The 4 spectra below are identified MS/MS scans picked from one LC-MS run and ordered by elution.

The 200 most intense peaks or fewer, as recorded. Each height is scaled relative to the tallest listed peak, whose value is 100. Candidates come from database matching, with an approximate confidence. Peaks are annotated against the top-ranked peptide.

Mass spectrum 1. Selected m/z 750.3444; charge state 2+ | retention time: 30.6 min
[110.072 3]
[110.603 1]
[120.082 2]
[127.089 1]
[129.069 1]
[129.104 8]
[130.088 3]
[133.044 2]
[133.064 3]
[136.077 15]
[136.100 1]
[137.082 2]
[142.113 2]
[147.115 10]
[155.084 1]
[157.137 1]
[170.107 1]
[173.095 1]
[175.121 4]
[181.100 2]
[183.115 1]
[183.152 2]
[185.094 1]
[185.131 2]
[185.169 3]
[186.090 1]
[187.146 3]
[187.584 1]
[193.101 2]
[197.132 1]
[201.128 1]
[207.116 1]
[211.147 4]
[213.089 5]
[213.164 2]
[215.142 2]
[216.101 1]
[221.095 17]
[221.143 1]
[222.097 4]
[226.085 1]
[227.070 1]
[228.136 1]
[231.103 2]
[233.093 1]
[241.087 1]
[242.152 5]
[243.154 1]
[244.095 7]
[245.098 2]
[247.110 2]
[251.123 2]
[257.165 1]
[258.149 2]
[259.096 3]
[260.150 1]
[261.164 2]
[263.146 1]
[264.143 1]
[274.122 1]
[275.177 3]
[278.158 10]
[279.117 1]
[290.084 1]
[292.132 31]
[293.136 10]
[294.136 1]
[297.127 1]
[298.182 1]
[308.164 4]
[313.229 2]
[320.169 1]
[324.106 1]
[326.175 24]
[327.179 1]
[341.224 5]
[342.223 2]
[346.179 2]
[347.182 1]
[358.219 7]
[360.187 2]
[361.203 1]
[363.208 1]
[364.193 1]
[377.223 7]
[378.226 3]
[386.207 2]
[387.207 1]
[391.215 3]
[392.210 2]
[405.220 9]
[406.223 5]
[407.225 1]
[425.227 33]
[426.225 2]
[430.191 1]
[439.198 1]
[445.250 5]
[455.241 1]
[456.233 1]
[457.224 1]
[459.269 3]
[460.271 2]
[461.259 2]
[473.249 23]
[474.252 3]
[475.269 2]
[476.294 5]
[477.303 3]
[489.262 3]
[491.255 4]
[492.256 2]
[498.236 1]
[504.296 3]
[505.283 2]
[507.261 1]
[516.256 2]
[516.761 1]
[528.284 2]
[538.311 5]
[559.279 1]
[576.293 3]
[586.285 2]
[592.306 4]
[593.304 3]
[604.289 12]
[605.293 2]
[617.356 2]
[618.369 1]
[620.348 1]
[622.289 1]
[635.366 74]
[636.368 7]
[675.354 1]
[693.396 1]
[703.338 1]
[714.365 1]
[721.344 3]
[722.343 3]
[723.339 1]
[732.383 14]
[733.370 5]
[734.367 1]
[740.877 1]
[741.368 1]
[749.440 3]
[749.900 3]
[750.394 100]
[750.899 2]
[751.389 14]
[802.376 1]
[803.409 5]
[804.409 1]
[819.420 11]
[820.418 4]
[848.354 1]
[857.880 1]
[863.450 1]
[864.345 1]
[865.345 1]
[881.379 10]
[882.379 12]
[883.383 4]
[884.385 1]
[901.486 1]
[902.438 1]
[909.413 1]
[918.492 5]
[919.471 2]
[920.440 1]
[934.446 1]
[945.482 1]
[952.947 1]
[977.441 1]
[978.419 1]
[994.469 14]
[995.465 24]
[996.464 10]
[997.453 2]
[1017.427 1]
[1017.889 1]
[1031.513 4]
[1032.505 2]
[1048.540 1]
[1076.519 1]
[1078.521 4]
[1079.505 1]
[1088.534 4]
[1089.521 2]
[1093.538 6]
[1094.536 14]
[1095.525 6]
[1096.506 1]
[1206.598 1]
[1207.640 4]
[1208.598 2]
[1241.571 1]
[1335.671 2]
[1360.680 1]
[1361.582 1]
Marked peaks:
mz,ion
175.121,y1
361.203,y2
576.293,y4
675.354,y5
732.383,y6
819.420,y7
918.492,y8
1078.521,y9
1241.571,y10
259.096,b2
714.365,y6-H2O
241.087,b2-H2O
231.103,a2
133.044,C(cam) immonium
136.077,Y immonium
137.082,Y immonium isotope
820.418,y7 isotope
Matches:
- EEYC(cam)VSGVNTWR | 0.90
Modified residues: carbamidomethylation on C4 | Chemical formula: C64H94N18O22S | Matched intensity: 8% | Cleavages seen: 9 of 11 | Residues whose order the peaks leave open: N9-T10

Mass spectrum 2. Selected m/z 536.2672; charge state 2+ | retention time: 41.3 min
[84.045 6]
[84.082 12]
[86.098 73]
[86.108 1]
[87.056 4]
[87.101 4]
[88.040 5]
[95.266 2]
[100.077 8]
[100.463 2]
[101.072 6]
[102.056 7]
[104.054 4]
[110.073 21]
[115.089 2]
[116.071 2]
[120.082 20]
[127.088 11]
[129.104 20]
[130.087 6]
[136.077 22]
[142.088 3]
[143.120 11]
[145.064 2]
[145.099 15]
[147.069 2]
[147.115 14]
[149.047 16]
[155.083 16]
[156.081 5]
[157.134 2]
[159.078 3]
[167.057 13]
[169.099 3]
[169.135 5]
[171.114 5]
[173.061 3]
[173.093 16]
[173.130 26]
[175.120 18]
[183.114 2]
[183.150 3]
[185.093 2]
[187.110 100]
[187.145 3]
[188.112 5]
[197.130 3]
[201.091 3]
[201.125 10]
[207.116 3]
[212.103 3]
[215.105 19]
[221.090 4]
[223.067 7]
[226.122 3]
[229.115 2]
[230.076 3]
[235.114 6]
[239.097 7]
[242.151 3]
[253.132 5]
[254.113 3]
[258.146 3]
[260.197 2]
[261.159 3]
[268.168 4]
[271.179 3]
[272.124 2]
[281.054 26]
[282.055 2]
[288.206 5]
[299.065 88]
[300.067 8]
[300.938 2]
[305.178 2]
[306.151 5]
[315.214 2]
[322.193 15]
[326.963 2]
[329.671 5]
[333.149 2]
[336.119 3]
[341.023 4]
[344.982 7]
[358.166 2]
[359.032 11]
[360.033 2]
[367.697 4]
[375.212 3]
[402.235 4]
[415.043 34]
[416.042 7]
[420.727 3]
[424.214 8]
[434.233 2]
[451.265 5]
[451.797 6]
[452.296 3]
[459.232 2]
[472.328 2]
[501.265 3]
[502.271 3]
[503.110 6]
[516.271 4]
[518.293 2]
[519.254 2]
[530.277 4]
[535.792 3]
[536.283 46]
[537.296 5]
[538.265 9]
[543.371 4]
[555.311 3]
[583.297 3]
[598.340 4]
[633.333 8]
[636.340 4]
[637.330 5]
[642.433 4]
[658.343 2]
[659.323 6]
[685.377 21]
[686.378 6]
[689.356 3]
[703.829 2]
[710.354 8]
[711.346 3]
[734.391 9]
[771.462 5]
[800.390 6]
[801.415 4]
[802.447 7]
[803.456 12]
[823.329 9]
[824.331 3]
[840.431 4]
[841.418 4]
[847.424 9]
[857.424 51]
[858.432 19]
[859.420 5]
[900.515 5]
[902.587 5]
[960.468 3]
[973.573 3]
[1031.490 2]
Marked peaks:
mz,ion
175.120,y1
288.206,y2
451.265,y3
598.340,y4
685.377,y5
800.390,y6
857.424,y7
215.105,b2
272.124,b3
271.179,y2-NH3
254.113,b3-H2O
88.040,a1
187.110,a2
86.098,L/I immonium
120.082,F immonium
136.077,Y immonium
87.101,L/I immonium isotope
188.112,a2 isotope
686.378,y5 isotope
858.432,y7 isotope
Matches:
- DVGDSFYIR | 0.99
Modified residues: none | Chemical formula: C48H70N12O16 | Matched intensity: 31% | Cleavages seen: 7 of 8 | Residues whose order the peaks leave open: D1-V2

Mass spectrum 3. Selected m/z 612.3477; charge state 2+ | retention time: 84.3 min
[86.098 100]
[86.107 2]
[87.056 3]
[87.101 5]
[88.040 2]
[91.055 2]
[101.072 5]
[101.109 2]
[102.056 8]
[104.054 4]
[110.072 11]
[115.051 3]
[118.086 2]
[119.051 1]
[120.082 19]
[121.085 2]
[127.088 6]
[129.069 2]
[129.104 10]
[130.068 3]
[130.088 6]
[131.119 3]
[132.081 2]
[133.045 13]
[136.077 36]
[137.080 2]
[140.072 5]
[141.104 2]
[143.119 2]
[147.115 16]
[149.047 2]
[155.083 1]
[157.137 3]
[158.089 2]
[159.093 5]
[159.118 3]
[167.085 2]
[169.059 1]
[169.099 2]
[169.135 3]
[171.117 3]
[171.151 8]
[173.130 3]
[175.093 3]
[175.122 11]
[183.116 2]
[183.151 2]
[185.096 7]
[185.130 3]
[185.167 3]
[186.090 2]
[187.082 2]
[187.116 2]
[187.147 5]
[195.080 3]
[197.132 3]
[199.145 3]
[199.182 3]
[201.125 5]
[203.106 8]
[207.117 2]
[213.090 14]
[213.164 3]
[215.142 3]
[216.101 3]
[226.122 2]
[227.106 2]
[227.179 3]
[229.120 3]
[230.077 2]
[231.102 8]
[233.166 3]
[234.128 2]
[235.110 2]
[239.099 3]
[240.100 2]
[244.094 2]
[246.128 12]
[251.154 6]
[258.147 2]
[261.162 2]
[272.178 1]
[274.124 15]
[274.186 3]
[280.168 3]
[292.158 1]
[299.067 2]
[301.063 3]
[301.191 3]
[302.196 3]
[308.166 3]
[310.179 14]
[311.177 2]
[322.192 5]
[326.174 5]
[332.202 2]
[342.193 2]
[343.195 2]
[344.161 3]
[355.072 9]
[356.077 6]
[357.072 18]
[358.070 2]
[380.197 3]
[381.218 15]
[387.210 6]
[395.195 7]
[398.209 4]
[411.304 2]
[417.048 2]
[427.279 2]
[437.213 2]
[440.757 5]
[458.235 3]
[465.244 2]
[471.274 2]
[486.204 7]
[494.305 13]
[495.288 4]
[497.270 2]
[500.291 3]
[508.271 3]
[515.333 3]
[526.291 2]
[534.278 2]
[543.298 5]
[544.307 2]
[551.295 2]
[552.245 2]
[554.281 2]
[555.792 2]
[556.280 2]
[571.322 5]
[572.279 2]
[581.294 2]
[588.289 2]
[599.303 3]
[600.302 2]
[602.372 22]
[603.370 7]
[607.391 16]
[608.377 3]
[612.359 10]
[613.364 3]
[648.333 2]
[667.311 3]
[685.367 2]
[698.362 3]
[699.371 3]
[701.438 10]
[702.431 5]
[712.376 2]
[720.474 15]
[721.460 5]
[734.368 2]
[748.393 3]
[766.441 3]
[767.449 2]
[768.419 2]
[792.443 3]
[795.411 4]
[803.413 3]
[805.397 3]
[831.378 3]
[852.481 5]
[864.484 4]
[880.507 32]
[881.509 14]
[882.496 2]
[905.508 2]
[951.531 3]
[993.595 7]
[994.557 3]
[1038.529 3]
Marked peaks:
mz,ion
147.115,y1
310.179,y2
381.218,y3
494.305,y4
607.391,y5
720.474,y6
880.507,y7
440.757,y7^2+
993.595,y8
231.102,b2
129.104,y1-H2O
130.088,y1-NH3
213.090,b2-H2O
326.174,b3-H2O
486.204,b4-H2O
599.303,b5-H2O
712.376,b6-H2O
102.056,a1
203.106,a2
157.137,LA-CO internal
185.130,LA internal
187.147,TI-CO internal
197.132,TI-H2O internal
199.182,LL-CO internal
207.117,AY-CO internal
215.142,TI internal
227.179,LL internal
235.110,AY internal
274.124,IC(cam) internal
387.210,IC(cam)L internal
411.304,LLLA internal
86.098,L/I immonium
101.109,K immonium
133.045,C(cam) immonium
136.077,Y immonium
87.101,L/I immonium isotope
137.080,Y immonium isotope
600.302,b5-H2O isotope
881.509,y7 isotope
Matches:
- ETIC(cam)LLLAYK | 0.99
Modified residues: carbamidomethylation on C4 | Chemical formula: C56H94N12O16S | Matched intensity: 47% | Cleavages seen: 8 of 9 | Residues whose order the peaks leave open: E1-T2

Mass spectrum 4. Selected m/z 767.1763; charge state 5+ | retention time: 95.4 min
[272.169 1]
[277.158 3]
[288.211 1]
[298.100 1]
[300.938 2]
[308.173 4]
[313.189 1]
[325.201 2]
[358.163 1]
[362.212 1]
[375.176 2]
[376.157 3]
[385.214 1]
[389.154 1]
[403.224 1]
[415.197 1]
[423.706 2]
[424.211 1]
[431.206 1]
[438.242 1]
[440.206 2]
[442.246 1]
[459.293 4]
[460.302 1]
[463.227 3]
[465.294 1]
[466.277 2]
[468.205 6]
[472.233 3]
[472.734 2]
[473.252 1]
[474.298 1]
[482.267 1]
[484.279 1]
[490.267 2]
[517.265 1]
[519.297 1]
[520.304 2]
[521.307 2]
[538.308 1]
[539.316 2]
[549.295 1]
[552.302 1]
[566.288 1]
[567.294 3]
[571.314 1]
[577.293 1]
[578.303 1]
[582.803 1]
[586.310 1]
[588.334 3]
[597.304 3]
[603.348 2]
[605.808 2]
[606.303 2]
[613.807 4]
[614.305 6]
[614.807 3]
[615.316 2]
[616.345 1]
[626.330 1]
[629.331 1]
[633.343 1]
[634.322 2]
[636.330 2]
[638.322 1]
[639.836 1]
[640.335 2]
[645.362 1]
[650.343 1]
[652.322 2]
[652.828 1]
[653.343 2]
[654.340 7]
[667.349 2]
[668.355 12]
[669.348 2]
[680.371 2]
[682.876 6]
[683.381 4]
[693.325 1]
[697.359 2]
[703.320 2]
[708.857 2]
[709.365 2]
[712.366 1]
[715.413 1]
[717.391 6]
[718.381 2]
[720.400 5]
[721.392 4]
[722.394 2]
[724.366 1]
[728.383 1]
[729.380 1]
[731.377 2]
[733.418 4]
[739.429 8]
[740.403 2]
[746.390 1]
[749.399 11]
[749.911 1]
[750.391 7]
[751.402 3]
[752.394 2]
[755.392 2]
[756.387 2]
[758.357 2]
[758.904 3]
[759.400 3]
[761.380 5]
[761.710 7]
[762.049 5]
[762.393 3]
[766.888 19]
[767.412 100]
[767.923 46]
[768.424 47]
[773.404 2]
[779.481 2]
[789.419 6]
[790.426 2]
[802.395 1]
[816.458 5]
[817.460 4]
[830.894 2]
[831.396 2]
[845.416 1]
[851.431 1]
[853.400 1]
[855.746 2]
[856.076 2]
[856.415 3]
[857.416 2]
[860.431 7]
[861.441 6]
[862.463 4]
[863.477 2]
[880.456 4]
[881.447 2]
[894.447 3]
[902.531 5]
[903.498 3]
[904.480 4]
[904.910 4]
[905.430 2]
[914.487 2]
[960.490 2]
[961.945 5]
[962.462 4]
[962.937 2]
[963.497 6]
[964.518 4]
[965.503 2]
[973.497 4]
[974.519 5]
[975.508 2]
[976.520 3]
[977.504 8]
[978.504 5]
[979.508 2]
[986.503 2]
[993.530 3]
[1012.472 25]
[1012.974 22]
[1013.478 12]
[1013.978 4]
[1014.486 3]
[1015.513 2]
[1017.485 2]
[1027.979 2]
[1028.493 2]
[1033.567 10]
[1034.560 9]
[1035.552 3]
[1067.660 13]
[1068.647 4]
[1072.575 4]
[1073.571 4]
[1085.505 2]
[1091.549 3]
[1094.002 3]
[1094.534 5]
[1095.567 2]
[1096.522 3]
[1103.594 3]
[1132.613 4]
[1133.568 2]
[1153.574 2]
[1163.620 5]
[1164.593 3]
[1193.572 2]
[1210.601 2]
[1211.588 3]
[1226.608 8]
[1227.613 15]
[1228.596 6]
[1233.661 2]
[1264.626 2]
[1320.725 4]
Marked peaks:
mz,ion
459.293,y4
588.334,y5
717.391,y6
816.458,y7
963.497,y8
482.267,y8^2+
1163.620,y10
1264.626,y11
697.359,y12^2+
761.380,y13^2+
1027.979,y18^2+
1096.522,y19^2+
855.746,y22^3+
1028.493,y27^3+
375.176,b6^2+
423.706,b7^2+
472.233,b8^2+
1153.574,b10
577.293,b10^2+
634.322,b11^2+
571.314,y5-NH3
473.252,y8-H2O^2+
389.154,b4-H2O
415.197,b7-NH3^2+
463.227,b8-H2O^2+
880.456,b15-H2O^2+
424.211,b7^2+ isotope
472.734,b8^2+ isotope
817.460,y7 isotope
856.076,y22^3+ isotope
856.415,y22^3+ 2nd isotope
Matches:
- N(deam)GSFWRPPPLNPYLHGMSEEQETEAFVEEPSKK | 0.85
Modified residues: deamidation on N1 | Chemical formula: C172H251N43O55S | Matched intensity: 10% | Cleavages seen: 16 of 32 | Residues whose order the peaks leave open: N1-R6, P9-L10, P12-L14, G16-E20, E24-A25, P30-K33

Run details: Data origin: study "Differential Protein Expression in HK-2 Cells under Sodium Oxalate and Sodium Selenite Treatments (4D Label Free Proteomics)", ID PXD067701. The sample originates from Homo sapiens. Conditions of this sample: strain: HK-2; material: cells; treatment: sodium oxalate. Proteolytic enzyme: trypsin. Measured on Q Exactive (HCD).